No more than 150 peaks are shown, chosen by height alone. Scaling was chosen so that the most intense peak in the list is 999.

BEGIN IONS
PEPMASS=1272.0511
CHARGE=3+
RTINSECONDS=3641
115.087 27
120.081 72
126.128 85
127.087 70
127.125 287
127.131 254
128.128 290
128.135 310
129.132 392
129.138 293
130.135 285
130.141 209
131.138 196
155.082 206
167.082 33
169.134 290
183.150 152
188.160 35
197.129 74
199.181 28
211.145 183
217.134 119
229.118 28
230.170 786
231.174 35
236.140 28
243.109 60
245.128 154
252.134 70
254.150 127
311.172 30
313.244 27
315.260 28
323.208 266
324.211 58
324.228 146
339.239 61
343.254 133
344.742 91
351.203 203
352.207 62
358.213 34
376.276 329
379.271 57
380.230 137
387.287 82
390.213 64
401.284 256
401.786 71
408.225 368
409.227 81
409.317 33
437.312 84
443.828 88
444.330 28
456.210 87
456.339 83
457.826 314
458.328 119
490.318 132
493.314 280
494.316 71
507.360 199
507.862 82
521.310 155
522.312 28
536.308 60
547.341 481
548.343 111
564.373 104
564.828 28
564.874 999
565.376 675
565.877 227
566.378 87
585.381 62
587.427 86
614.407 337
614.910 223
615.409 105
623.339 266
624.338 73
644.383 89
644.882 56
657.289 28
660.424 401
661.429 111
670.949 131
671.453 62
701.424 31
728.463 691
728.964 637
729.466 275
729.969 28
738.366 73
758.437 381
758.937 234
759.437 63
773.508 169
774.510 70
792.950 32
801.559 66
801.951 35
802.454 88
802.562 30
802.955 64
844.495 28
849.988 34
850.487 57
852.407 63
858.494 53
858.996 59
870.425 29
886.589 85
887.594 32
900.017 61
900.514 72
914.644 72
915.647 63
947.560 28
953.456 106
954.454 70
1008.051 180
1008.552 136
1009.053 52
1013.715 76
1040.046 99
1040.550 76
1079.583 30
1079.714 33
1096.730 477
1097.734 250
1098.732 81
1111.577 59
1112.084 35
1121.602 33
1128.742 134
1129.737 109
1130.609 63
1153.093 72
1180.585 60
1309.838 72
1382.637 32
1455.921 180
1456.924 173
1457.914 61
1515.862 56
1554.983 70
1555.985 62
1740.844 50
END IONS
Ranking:
1. (tmt)-K(tmt)TIIVDVLDVPGPVGIPFLSDNLTNDSC(cam)K(tmt) 99%
PTMs: a TMT 6/10/11-plex tag on the N-terminus, a TMT 6/10/11-plex tag on K1, carbamidomethylation on C28 and a TMT 6/10/11-plex tag on K29
Formula: C163[13C]12H288N37[15N]3O51S
Theoretical neutral mass: 3813.1206 Da
Intensity explained: 60%
Protein match: Titin (Ttn, A2ASS6)
Protein's organism: Mus musculus
Residues the ladder does not order: P11-I16, P17-L19, S20-D21, N22-L23
Annotated peaks:
- 564.874: b6++
- 230.170: tag ion
- 728.463: b9++
- 565.376: b6++ iso1
- 728.964: b9++ iso1
- 129.132: reporter
- 408.225: internal PGPVG
- 614.407: b7++
- 376.276: y1+
- 457.826: b4++
- 128.135: reporter
- 129.138: reporter
- 128.128: reporter
- 127.125: reporter
- 130.135: reporter
- 729.466: b9++ iso2
- 623.339: y3+
- 401.284: b3++
- 127.131: reporter
- 565.877: b6++ iso2
- 614.910: b7++ iso1
- 130.141: reporter
- 351.203: internal VPGP
- 507.360: b5++
- 131.138: reporter
- 1455.921: b9+
- 1456.924: b9+ iso1
- 521.310: internal PGPVGI
- 1128.742: b6+
- 670.949: b8++
- 254.150: internal VPG
- 458.328: b4++ iso1
- 1129.737: b6+ iso1
- 953.456: y6+
- 615.409: b7++ iso2
- 344.742: b2++
- 566.378: b6++ iso3
- 587.427: b1+
- 126.128: reporter
- 507.862: b5++ iso1
- 409.227: internal PGPVG iso1
- 1013.715: b5+
- 624.338: y3+ iso1
- 738.366: y4+
- 914.644: b4+
- 120.081: immonium F
- 401.786: b3++ iso1
- 1554.983: b10+
- 252.134: internal PGP
- 954.454: y6+ iso1
- 801.559: b3+
- 852.407: y5+
- 915.647: b4+ iso1
- 352.207: internal VPGP iso1
- 671.453: b8++ iso1
- 1555.985: b10+ iso1
- 1180.585: y8+
- 536.308: y2+
- 231.174: tag ion iso1
- 358.213: internal IPF
- 1382.637: y10+
- 802.562: b3+ iso1
- 311.172: internal GPVG
- 870.425: y13++
- 522.312: internal PGPVGI iso1
- 729.969: b9++ iso3

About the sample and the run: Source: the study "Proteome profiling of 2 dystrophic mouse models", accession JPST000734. Source species: Mus musculus. Conditions of this sample: strain: C57BL/6 background; material: tibialis anterior muscle; health: mixed: healthy and Duchenne muscular dystrophy models; time: 16 weeks of age; multiplexed genotypes: wild type, mdx, mdx52 (3 mice each); fraction: IEF fraction 29. The sample was digested using trypsin. The mass spectrometer used was Q Exactive, with HCD as the fragmentation method.